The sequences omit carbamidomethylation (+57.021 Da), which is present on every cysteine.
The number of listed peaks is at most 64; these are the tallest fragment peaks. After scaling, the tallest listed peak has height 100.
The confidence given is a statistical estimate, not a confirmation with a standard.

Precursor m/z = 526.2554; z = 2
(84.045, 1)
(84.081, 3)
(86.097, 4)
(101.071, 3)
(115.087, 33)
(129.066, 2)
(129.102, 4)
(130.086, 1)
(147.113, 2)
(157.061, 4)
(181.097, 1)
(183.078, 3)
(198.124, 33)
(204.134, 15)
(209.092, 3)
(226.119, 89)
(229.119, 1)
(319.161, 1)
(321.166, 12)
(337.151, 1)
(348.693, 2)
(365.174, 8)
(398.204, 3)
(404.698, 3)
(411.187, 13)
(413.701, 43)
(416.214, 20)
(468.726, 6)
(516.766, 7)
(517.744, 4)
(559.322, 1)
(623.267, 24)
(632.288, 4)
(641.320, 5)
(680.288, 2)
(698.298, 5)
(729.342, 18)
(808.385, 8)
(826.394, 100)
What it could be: {"PQPPSEPDGK": 0.99}
Modifications: none | Explained intensity: 83% | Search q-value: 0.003 | Neutral mass: 1050.496 Da
Labelled peaks: y1 147.113 | y2 204.134 | y3 319.161 | y4 416.214 | y6 632.288 | y7 729.342 | y7^2 365.174 | y8 826.394 | y8^2 413.701 | b2 226.119 | y1-H2O 129.102 | y1-NH3 130.086 | y4-H2O 398.204 | y8-H2O 808.385 | y8-H2O^2 404.698 | y9-H2O^2 468.726 | b2-NH3 209.092 | a2 198.124 | precursor-NH3^2 517.744 | internal-PPSE 411.187 | internal-PPSEPD 623.267 | E-H2O immonium 84.045 | K-NH3 immonium 84.081 | Q immonium 101.071

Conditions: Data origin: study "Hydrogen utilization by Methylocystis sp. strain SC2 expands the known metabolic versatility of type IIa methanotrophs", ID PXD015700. Sample from Methylocystis hydrogenophila. Experimental condition: strain: SC2; material: cells. Proteins were proteolysed with trypsin. Instrument for these spectra: Q Exactive.